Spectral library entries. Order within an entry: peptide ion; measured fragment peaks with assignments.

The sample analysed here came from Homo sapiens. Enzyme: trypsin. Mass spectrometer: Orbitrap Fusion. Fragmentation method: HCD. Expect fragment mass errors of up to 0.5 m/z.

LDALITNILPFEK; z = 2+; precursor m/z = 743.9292
120.13	38	imm(F)
147.17	39	y1
157.27	54	?
185.22	81	?
187.18	36	?
199.19	44	?
201.15	46	a2
212.14	34	?
216.11	66	?
217.17	41	?
227.24	41	?
228.19	36	?
229.18	380	b2
245.20	42	?
258.20	47	y2-H2O
272.17	34	a3
276.23	83	y2
298.36	36	?
299.47	35	?
300.22	686	b3
301.18	71	?
329.28	147	?
342.28	41	?
367.26	45	?
368.28	37	?
374.25	114	?
385.26	141	a4
413.33	200	b4
414.26	87	?
423.31	74	y3
442.38	101	?
496.24	42	?
502.31	36	y4-H2O
520.35	999	y4
521.28	210	y4 iso1
526.38	50	b5
555.41	42	?
611.43	36	?
615.42	37	y5-H2O
633.42	228	y5
634.38	60	y5 iso1
645.41	44	?
716.45	56	?
724.55	33	b7-NH3
741.46	58	b7
746.48	59	y6
786.99	62	?
829.51	46	?
837.58	55	b8-NH3
854.59	43	b8
860.56	119	y7
861.49	53	y7 iso1
942.62	35	?
959.87	45	?
960.96	38	?
961.58	473	y8
962.55	200	y8 iso1
1074.65	271	y9
1075.60	147	y9 iso1
1176.57	56	?
1187.72	62	y10
1188.81	35	y10 iso1
1258.77	43	y11
1373.87	34	y12
Confidence: 99%